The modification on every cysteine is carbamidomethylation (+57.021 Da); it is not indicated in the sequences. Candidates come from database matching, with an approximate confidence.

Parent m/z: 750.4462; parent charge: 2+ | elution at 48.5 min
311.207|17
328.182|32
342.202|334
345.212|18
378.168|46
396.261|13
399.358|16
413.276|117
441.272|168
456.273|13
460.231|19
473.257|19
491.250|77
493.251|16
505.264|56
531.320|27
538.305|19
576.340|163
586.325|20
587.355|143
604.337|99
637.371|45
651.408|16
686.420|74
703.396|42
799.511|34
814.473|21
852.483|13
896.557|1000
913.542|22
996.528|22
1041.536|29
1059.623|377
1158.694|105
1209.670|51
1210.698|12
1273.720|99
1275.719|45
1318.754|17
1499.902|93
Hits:
1. LIDVYPLVGGNVIK 99%
Elemental formula: C71H118N16O19
Backbone bonds with an ion: 7 of 13
Precursor neutral mass: 1498.878 Da
Fragment annotation: 342.202 -> b3, 378.168 -> DVY internal, 413.276 -> a4, 441.272 -> b4, 491.250 -> IDVY internal, 576.340 -> a5, 586.325 -> b5-H2O, 587.355 -> y6, 604.337 -> b5, 637.371 -> y12++, 686.420 -> y7, 799.511 -> y8, 814.473 -> b7, 896.557 -> y9, 913.542 -> b8, 1059.623 -> y10, 1158.694 -> y11, 1273.720 -> y12

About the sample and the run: The sample comes from Flavobacterium johnsoniae. The enzyme used for digestion was trypsin. The experiment used timsTOF Pro as its mass spectrometer.